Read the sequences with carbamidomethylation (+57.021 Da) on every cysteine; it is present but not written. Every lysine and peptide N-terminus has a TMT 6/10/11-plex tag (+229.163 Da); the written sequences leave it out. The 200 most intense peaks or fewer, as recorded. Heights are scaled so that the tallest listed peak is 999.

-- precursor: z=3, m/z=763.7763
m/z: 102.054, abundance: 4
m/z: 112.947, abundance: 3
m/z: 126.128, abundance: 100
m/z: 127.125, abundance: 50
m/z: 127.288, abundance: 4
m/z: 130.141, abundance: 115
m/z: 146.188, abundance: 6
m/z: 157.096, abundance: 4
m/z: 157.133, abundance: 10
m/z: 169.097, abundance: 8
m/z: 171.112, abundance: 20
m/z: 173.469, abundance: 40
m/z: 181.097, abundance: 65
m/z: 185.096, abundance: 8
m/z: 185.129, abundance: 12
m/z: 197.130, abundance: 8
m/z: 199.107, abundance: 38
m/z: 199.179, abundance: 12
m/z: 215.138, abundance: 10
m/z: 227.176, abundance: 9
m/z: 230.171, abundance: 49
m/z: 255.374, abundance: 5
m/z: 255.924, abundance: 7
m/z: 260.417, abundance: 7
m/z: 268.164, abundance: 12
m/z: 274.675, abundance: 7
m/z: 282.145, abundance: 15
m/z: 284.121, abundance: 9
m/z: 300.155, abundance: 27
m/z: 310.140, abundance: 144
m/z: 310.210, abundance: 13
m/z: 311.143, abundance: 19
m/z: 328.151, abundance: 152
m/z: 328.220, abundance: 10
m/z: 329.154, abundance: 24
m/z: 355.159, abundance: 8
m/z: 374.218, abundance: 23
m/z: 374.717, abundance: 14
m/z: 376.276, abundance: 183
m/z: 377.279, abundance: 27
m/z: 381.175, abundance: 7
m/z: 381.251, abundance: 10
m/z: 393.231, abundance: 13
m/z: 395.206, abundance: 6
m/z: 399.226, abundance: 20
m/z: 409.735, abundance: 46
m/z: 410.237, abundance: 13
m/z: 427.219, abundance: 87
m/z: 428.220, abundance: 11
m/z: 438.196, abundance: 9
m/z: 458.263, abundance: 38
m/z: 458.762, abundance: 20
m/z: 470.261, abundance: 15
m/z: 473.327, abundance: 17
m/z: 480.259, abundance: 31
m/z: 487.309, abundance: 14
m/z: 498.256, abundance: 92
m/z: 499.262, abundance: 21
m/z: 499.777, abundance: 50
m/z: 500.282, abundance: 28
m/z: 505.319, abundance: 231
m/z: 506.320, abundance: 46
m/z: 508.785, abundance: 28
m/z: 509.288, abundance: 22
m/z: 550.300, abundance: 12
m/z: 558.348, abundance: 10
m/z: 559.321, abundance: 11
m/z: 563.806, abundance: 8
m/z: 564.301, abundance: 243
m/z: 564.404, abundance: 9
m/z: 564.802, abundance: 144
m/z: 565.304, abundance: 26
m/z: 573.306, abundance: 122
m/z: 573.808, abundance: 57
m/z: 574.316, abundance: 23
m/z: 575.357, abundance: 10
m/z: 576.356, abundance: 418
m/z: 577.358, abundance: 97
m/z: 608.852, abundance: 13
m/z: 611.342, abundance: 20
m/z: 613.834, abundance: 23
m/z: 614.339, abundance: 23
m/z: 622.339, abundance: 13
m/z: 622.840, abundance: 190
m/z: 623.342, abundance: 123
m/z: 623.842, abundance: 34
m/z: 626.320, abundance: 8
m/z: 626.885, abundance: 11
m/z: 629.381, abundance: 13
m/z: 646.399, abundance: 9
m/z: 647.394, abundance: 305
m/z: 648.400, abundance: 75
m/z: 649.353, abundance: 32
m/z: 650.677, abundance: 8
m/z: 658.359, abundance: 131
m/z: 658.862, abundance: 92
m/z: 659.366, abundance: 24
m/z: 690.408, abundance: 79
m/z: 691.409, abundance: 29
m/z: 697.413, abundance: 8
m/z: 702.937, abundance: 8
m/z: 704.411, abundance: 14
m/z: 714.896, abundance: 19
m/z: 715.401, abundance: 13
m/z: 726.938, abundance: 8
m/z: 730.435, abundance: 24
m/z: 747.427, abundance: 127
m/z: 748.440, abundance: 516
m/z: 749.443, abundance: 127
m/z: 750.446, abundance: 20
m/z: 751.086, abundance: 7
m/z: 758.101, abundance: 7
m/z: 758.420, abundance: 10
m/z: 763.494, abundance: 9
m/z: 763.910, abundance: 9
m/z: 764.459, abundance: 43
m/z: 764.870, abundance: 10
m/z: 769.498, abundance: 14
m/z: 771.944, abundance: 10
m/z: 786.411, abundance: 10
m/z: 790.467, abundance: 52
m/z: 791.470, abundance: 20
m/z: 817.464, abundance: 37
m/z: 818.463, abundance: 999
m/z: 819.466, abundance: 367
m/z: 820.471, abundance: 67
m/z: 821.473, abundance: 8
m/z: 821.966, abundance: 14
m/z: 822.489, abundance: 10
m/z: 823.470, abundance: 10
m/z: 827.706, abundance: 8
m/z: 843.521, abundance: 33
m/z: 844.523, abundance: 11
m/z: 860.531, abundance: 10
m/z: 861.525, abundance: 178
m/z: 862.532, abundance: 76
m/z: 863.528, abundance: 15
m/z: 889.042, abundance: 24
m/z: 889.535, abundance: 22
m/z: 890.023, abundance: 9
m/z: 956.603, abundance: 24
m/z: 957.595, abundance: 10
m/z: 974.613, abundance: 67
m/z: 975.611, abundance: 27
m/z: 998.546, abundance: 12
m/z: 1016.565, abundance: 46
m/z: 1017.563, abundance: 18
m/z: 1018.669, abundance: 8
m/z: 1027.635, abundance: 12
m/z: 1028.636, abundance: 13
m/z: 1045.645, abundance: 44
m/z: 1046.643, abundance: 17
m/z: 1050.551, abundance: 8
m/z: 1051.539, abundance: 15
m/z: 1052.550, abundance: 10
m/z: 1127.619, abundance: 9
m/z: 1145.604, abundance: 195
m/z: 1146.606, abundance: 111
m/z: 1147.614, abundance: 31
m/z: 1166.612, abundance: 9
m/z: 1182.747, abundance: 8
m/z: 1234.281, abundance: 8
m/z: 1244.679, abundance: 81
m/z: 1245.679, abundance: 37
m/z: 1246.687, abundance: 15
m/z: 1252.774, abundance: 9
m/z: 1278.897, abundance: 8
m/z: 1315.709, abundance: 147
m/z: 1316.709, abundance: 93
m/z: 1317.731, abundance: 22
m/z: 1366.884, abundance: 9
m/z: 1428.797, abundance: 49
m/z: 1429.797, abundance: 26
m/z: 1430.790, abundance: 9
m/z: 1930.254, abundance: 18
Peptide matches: {"YSPLGAPTEVALLTAAEK": "99%"}
Modifications: only the fixed ones
Elemental formula: C99[13C]8H175N21[15N]2O31
Calculated monoisotopic mass: 2288.3033 Da
Error: +1.6 ppm
Precursor neutral mass: 2288.307 Da
Order not fixed by the main ion series: S2-L4, P7-T8
Ion assignments: 102.054 is immonium E, 126.128 is reporter ion, 127.125 is reporter ion, 130.141 is reporter ion, 157.133 is int. AL-28, 169.097 is int. AP, 171.112 is int. LG, 181.097 is int. PT-18, 185.129 is int. AL, 197.130 is int. LT-18, 199.107 is int. PT, 199.179 is int. LL-28, 215.138 is int. LT, 227.176 is int. LL, 230.171 is whole tag, 268.164 is int. PLG, 282.145 is int. EVA-18, 300.155 is int. EVA, 310.140 is int. PTE-18, 311.143 is int. PTE-18 iso1, 328.151 is int. PTE, 329.154 is int. PTE iso1, 376.276 is y1, 377.279 is y1 iso1, 393.231 is b1, 427.219 is int. PTEV, 428.220 is int. PTEV iso1, 487.309 is y2-18, 498.256 is int. PTEVA, 499.262 is int. PTEVA iso1, 505.319 is y2, 506.320 is y2 iso1, 558.348 is y3-18, 576.356 is y3, 577.358 is y3 iso1, 611.342 is int. PTEVAL, 629.381 is y4-18, 647.394 is y4, 648.400 is y4 iso1, 690.408 is b4, 691.409 is b4 iso1, 730.435 is y5-18, 747.427 is b5, 748.440 is y5, 749.443 is y5 iso1, 750.446 is y5 iso2, 758.101 is parent-17^3+, 771.944 is y13^2+, 790.467 is a6, 791.470 is a6 iso1, 818.463 is b6, 819.466 is b6 iso1, 820.471 is b6 iso2, 821.473 is b6 iso3, 843.521 is y6-18, 844.523 is y6-18 iso1, 861.525 is y6, 862.532 is y6 iso1, 863.528 is y6 iso2, 956.603 is y7-18, 974.613 is y7, 975.611 is y7 iso1, 998.546 is b8-18, 1016.565 is b8, 1017.563 is b8 iso1, 1027.635 is y8-18, 1028.636 is y8-18 iso1, 1045.645 is y8, 1046.643 is y8 iso1, 1145.604 is b9, 1146.606 is b9 iso1, 1147.614 is b9 iso2, 1244.679 is b10, 1245.679 is b10 iso1, 1246.687 is b10 iso2, 1315.709 is b11, 1316.709 is b11 iso1, 1428.797 is b12, 1429.797 is b12 iso1, 1430.790 is b12 iso2

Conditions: The sample was sourced from Chlamydomonas reinhardtii. The sample: material: extracellular vesicles from culture medium. The peptides result from digestion with trypsin. Spectra were acquired by HCD fragmentation; the instrument was Orbitrap Fusion.